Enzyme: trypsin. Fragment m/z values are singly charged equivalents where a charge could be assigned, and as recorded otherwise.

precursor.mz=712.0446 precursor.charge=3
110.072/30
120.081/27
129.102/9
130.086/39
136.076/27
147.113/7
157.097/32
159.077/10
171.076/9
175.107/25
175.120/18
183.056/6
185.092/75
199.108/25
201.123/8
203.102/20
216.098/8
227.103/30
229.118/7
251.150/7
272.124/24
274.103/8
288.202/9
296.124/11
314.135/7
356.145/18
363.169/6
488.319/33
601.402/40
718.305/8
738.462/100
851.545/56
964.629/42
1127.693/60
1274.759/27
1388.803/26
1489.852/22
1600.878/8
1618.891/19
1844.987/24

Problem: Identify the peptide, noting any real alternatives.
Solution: TTSPEETNFYLLHLSLLR
Probability correct: 99%
Alternative assignments: nothing close

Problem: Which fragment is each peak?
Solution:
738.462	y_6
185.092	b_2-18
1127.693	y_9
851.545	y_7
964.629	y_8
601.402	y_5
488.319	y_4
110.072	immonium H
227.103	internal PE
120.081	immonium F
1274.759	y_10
136.076	immonium Y
1388.803	y_11
199.108	internal PE-28
175.107	a_2
1844.987	y_15
272.124	b_3-18
1489.852	y_12
203.102	b_2
1618.891	y_13
175.120	y_1
356.145	internal PEE
296.124	internal SPE-18
288.202	y_2
201.123	internal LS
718.305	internal PEETNF
1600.878	y_13-18
216.098	internal TN
251.150	internal LH
314.135	internal SPE
363.169	internal TNF

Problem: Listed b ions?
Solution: b2.

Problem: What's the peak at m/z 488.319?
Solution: mz=488.319; ion=y_4; description=the last 4 residues (SLLR), charge 1+

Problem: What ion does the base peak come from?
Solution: The annotation at m/z 738.462 is y_6, which stands for the last 6 residues (HLSLLR), charge 1+.

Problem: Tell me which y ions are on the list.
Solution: y1, y2, y4, y5, y6, y7, y8, y9, y10, y11, y12, y13 and y15.